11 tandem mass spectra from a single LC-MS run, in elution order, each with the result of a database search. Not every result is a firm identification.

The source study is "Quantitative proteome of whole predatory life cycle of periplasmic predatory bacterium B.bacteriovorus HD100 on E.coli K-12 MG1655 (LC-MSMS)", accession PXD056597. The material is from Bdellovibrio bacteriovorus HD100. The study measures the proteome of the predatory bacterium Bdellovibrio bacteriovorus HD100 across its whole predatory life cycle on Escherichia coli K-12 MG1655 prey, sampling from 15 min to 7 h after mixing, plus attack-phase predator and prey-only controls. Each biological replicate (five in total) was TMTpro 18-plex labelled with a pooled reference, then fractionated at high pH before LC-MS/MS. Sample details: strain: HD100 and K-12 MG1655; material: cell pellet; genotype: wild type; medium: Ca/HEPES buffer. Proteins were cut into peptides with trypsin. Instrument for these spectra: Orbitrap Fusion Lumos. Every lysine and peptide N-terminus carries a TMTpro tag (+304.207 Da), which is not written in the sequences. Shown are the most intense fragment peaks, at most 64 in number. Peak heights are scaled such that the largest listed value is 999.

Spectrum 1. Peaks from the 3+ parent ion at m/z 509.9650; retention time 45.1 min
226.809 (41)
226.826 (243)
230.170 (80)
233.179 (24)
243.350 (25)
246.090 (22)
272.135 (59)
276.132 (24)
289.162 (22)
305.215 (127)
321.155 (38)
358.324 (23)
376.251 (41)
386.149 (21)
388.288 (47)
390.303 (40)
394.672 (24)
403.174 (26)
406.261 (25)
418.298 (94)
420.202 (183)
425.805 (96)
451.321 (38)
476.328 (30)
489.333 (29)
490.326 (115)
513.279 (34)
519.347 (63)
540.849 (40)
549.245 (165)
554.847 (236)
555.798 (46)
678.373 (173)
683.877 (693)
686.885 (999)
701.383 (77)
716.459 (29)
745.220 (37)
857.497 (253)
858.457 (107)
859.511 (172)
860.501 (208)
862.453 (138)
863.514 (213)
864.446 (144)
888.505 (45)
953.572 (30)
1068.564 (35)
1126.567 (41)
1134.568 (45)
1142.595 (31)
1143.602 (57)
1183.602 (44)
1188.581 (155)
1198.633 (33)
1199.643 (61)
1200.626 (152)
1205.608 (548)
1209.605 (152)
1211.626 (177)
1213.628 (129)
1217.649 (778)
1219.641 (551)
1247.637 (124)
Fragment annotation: y2 at 289.16, y3 at 420.20, y4 at 549.25, y6++ at 555.80, b1 at 418.30, b2++ at 425.81, b3++ at 490.33, b4++ at 554.85, y2-NH3 at 272.14, y3-NH3 at 403.17, a1 at 390.30, cleaved tag at 305.22
Peptide: LKEEMNR - 90%
Modified residues: only the fixed ones; Calculated mass: 1526.8736 Da; Mass error: -0.3 ppm; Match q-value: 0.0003

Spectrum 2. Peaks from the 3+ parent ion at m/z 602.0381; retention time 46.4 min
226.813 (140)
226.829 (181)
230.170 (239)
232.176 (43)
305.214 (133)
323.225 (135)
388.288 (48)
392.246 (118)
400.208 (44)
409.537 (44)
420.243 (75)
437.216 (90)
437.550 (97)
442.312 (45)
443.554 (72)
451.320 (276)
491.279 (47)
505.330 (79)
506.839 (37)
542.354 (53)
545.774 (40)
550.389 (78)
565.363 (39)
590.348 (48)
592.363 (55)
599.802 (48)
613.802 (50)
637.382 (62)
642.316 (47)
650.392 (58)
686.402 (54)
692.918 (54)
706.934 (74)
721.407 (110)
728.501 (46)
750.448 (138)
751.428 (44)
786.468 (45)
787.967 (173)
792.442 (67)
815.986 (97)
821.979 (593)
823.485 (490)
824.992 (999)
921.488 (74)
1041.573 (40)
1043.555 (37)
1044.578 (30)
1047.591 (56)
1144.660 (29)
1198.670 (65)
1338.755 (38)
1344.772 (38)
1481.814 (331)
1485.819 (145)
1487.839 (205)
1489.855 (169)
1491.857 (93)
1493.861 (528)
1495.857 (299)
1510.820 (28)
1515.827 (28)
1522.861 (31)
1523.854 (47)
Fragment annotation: y1 at 451.32, y2++ at 442.31, y3++ at 506.84, y4++ at 542.35, y6++ at 650.39, y7++ at 706.93, b1 at 392.25, b2 at 505.33, b3 at 592.36, b4 at 721.41, b5 at 792.44, b6 at 921.49, cleaved tag at 305.21
Peptide: SLSEAEKK - 90%
Modified residues: only the fixed ones; Calculated mass: 1803.0923 Da; Mass error: +0.1 ppm; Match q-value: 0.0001

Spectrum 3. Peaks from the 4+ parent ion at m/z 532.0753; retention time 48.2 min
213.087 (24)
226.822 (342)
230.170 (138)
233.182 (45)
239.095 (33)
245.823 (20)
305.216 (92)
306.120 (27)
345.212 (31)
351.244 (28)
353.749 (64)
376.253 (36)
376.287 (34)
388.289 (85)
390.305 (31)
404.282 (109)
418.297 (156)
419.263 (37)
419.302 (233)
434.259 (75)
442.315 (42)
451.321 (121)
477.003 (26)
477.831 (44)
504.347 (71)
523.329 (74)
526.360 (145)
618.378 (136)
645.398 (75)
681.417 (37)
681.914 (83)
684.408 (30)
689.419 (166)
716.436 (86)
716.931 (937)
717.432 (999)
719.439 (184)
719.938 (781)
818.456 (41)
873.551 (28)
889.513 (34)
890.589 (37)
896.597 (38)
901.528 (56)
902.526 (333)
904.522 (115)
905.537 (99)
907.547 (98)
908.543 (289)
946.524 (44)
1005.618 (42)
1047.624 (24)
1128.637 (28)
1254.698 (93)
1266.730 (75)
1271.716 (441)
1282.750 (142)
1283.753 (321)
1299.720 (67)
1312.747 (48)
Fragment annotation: y1 at 451.32, y2++ at 442.32, y3++ at 477.83, y4++ at 526.36, y4+++ at 351.24, b1 at 418.30, b3 at 618.38, b4 at 689.42, b5 at 818.46, b6 at 946.52, a1 at 390.31, cleaved tag at 305.22
Peptide: IEAAEQQPAKK - 90%
Modified residues: only the fixed ones; Calculated mass: 2124.2724 Da; Mass error: -0.2 ppm; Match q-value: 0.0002

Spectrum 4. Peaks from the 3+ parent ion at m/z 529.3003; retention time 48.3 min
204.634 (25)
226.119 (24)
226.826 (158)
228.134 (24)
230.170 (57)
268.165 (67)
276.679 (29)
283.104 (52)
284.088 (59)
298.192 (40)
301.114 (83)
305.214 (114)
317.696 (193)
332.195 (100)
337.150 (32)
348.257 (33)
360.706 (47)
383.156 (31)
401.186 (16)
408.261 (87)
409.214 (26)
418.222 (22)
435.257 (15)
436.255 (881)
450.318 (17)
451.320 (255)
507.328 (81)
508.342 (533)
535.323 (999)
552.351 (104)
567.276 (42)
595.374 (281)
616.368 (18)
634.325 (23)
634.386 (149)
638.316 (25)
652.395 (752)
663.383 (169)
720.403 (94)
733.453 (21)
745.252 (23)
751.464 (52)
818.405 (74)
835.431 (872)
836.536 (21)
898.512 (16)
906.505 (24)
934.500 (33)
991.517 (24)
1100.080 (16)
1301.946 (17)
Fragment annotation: y1 at 451.32, y2 at 508.34, y3 at 595.37, y3++ at 298.19, y4 at 652.40, y5 at 751.46, b1 at 436.26, b2 at 535.32, b3 at 663.38, b4 at 720.40, b5 at 835.43, b6 at 934.50, b7 at 991.52, y4-H2O at 634.39, y4-H2O++ at 317.70, y5-H2O at 733.45, b5-NH3 at 818.41, a1 at 408.26, a2 at 507.33, a6 at 906.51, int VQ at 228.13, int QGD at 301.11, cleaved tag at 305.21
Peptide: MVQGDVGSGK - 99%
Modified residues: only the fixed ones; Calculated mass: 1584.8791 Da; Mass error: -0.0 ppm; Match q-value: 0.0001

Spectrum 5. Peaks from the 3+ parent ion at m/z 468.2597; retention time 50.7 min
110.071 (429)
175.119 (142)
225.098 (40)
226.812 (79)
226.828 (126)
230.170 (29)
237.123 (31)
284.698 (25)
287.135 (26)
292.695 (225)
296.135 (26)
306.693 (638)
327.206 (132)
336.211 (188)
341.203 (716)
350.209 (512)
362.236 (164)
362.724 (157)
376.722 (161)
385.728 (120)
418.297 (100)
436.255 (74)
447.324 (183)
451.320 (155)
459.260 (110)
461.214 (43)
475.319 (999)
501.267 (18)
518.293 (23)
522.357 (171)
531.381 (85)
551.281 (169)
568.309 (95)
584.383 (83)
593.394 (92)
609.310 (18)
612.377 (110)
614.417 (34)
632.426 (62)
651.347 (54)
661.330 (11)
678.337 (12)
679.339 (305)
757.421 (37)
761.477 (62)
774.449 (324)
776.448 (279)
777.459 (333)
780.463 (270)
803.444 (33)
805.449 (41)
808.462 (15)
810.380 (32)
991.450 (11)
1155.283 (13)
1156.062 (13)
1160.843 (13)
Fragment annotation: y1 at 451.32, y2 at 522.36, y3 at 593.39, y4++ at 362.72, b1 at 436.26, b2 at 551.28, b3 at 679.34, b4 at 810.38, b3-H2O at 661.33, a3 at 651.35
Peptide: MDQMAAK - 90%
Modified residues: only the fixed ones; Calculated mass: 1401.7605 Da; Mass error: -2.3 ppm; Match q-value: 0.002

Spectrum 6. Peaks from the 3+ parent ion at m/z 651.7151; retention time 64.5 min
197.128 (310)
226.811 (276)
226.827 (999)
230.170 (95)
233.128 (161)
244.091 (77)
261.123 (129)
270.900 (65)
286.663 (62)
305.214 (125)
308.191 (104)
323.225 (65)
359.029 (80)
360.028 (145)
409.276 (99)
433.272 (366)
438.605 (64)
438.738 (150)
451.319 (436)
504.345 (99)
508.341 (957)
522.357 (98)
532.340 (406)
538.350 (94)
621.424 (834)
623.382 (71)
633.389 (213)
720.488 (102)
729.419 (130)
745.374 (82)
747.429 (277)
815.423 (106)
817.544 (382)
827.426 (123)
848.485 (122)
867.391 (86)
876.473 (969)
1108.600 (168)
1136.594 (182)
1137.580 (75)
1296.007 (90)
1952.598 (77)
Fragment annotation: y1 at 451.32, y2 at 508.34, y3 at 621.42, y4 at 720.49, y5 at 817.54, y5++ at 409.28, b1 at 433.27, b2 at 532.34, b3 at 633.39, b5 at 876.47, b7 at 1136.59, a2 at 504.35, a7 at 1108.60, int PV at 197.13, int PY-CO at 233.13, int DQ at 244.09, int PY at 261.12, cleaved tag at 305.21
Peptide: QVTDQPYPVIGK - 99%
Modified residues: only the fixed ones; Calculated mass: 1952.1228 Da; Mass error: +0.3 ppm; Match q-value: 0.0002

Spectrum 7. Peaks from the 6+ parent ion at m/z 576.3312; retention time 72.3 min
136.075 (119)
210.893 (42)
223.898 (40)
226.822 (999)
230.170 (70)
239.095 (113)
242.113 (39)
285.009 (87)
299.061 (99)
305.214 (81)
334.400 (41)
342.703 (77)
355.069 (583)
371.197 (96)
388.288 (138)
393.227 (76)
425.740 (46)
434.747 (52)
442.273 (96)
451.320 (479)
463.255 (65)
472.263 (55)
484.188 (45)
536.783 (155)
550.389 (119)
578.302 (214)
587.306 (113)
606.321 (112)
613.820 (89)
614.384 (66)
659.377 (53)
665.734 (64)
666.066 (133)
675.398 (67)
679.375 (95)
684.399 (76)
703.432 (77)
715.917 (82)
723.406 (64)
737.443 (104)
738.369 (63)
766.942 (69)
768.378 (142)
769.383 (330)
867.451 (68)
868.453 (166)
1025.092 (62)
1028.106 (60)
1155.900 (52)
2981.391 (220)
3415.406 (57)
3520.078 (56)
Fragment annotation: y1 at 451.32, y2 at 550.39, y12+++ at 665.73, y13+++ at 703.43, b1 at 442.27, b3 at 684.40, b3++ at 342.70, b4++ at 393.23, b6++ at 472.26, b7++ at 536.78, b8++ at 587.31, b5-H2O++ at 434.75, b6-H2O++ at 463.26, b8-H2O++ at 578.30, b9-H2O++ at 613.82, cleaved tag at 305.21, y12+++ isotope at 666.07
Peptide: HLETTGETATLANRVESLKDQVK - 90%
Modified residues: only the fixed ones; Calculated mass: 3451.9456 Da; Mass error: -0.6 ppm; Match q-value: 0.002

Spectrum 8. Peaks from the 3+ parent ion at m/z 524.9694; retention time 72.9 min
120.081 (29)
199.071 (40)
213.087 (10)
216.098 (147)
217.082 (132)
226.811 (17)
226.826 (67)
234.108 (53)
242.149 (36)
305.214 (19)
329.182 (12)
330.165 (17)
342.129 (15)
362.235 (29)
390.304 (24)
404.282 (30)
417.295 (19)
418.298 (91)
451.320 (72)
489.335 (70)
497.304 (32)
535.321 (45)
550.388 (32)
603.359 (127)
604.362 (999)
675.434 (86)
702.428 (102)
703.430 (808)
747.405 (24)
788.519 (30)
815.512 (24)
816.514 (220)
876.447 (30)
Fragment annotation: y1 at 451.32, y2 at 550.39, b1 at 404.28, b2 at 535.32, b4 at 747.41, b5 at 876.45, imm(F) at 120.08, cleaved tag at 305.21
Peptide: VMPDEFVK - 90%
Modified residues: only the fixed ones; Calculated mass: 1571.8878 Da; Mass error: -0.9 ppm; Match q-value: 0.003

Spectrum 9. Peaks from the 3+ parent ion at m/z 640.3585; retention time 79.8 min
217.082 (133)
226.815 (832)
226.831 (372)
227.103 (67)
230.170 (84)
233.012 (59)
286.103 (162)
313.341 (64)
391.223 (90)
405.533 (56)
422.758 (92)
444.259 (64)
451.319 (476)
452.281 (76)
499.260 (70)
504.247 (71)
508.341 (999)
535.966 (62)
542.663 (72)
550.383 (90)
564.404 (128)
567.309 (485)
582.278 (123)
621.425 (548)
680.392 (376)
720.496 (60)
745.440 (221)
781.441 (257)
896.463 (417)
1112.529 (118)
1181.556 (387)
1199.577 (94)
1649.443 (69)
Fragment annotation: y1 at 451.32, y2 at 508.34, y3 at 621.43, y4 at 720.50, b1 at 452.28, b2 at 567.31, b3 at 680.39, b4 at 781.44, b5 at 896.46, b8 at 1199.58, b8-H2O at 1181.56, int TD at 217.08
Peptide: FDITDTDSVLGK - 99%
Modified residues: only the fixed ones; Calculated mass: 1918.0545 Da; Mass error: -0.4 ppm; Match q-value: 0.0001

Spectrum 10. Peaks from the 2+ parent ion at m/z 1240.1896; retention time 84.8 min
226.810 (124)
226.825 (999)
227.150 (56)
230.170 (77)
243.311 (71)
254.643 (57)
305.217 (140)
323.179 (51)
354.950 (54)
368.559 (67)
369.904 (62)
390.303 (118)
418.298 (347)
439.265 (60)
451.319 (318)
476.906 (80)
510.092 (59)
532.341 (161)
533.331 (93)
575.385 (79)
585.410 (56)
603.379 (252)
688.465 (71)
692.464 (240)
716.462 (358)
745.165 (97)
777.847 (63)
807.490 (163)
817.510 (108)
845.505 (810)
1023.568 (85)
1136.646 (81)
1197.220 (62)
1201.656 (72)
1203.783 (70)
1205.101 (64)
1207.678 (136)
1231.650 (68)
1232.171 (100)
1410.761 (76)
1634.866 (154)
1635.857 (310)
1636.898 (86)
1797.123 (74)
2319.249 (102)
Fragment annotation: y1 at 451.32, y3 at 692.46, y4 at 807.49, y6 at 1023.57, y7 at 1136.65, y8 at 1207.68, y12 at 1634.87, b1 at 418.30, b2 at 532.34, b3 at 603.38, b4 at 716.46, b5 at 845.51, b8 at 1201.66, a1 at 390.30, a3 at 575.39, a4 at 688.47, a5 at 817.51, cleaved tag at 305.22
Peptide: INALEPQMAALTDDQLK - 99%
Modified residues: only the fixed ones; Calculated mass: 2478.3649 Da; Mass error: -0.1 ppm; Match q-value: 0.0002

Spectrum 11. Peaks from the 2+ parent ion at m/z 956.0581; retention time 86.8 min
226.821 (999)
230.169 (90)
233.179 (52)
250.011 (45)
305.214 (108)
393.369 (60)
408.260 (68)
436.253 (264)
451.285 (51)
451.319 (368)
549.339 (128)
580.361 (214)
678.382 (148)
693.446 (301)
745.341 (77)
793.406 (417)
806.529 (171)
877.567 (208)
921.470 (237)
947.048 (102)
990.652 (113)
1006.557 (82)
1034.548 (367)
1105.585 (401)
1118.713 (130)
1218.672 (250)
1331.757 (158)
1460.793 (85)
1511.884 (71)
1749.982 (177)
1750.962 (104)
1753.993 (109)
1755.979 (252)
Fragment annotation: y1 at 451.32, y2 at 580.36, y3 at 693.45, y4 at 806.53, y5 at 877.57, y6 at 990.65, y7 at 1118.71, b1 at 436.25, b2 at 549.34, b3 at 678.38, b4 at 793.41, b5 at 921.47, b6 at 1034.55, b7 at 1105.59, b8 at 1218.67, b9 at 1331.76, b10 at 1460.79, a1 at 408.26, a6 at 1006.56, precursor-H2O++ at 947.05, cleaved tag at 305.21
Peptide: MLEDQLALLEK - 65% or MLEDQLAILEK - 35%
I/L variants: identical fragment masses.